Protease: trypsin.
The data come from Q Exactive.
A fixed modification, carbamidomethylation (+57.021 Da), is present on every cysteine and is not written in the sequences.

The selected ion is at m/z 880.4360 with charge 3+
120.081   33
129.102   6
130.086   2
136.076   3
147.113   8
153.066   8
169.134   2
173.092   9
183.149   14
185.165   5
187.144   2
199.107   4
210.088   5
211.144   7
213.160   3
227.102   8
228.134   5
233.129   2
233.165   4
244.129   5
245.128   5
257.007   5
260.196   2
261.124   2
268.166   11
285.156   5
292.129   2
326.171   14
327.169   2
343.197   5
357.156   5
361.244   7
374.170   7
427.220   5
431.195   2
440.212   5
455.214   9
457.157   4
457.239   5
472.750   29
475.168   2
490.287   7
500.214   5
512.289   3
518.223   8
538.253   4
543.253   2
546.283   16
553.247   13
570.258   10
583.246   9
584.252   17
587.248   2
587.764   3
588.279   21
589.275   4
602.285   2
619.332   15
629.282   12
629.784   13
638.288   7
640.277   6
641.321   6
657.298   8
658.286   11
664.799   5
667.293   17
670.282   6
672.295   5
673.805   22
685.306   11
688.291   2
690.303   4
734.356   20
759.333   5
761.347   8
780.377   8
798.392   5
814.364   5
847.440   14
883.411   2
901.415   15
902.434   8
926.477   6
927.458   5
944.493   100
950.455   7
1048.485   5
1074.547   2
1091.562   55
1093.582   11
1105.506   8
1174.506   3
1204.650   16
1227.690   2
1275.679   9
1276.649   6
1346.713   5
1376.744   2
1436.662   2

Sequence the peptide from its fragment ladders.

The neutral mass of the precursor (m/z 880.4360, 3+) is 2638.286 Da.

The y-ion series, read from the C-terminus, with a start of 19.018 (water plus a proton):
y1 147.113: +128.095 = K
y2 260.196: +113.083 = L/I
y3 361.244: +101.048 = T
y4 490.287: +129.043 = E
y5 619.332: +129.045 = E
y6 734.356: +115.024 = D
y7 847.440: +113.084 = L/I
y8 944.493: +97.053 = P
y9 1091.562: +147.069 = F
y10 1204.650: +113.088 = L/I
y11 1275.679: +71.029 = A
y12 1346.713: +71.034 = A
Beyond the last y ion, up to the whole peptide (MH+): 1292.58 = a stretch that the mass alone does not identify

b ions in order from the N-terminus, measured from a proton (1.007):
b2 173.092: +172.085 = maybe A + T; order not shown
b4 343.197: +170.105 = maybe A + V, or G + L/I; order not shown
b5 457.239: +114.042 = N
b6 588.279: +131.040 = M
b? 901.415: +313.136 = a stretch that the mass alone does not identify
b? 1048.485: +147.070 = F
b? 1105.506: +57.021 = G

Joining the ladders at b 1105.506 and y 1346.713: 188.08 = maybe G + M, or S + T; order not shown

These steps get as far as {172.085}{170.105}NM{313.136}FG{188.08}AALFPLDEETLK, leaving the gaps open. L = Leu or Ile.

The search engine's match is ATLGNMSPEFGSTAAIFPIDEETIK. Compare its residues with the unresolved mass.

The gap of 172.085 is AT, calculated 172.085.
The gap of 170.105 is LG, calculated 170.106.
The gap of 313.136 is SPE, calculated 313.127.
The gap of 188.08 is ST, calculated 188.080.
Peptide mass: 2638.284 Da (calculated).

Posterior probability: 0.99
Fragment ions:
ion	m/z
y1+	147.113
y2+	260.196
y3+	361.244
y4+	490.287
y5+	619.332
y6+	734.356
y7+	847.440
y8+	944.493
y8++	472.750
y9+	1091.562
y9++	546.283
y10+	1204.650
y11+	1275.679
y12+	1346.713
b2+	173.092
b4+	343.197
b5+	457.239
b6+	588.279
b9+	901.415
b10+	1048.485
b11+	1105.506
y1-H2O+	129.102
y1-NH3+	130.086
y8-H2O+	926.477
y8-NH3+	927.458
y9-NH3+	1074.547
b3-H2O+	268.166
b5-NH3+	440.212
b7-H2O+	657.298
b7-NH3+	658.286
b12-H2O+	1174.506
int(PI-CO)	183.149
int(PE-CO)	199.107
int(PI)	211.144
int(PE)	227.102
int(TAA)	244.129
int(FP)	245.128
int(LGN)	285.156
int(FGS)	292.129
int(PID)	326.171
int(PEF)	374.170
int(PEFG)	431.195
int(PIDE)	455.214
int(DEET)	475.168
int(PEFGS)	518.223
int(PIDEE)	584.252
int(PIDEET)	685.306
imm F	120.081
int(PID) iso1	327.169
b6+ iso1	589.275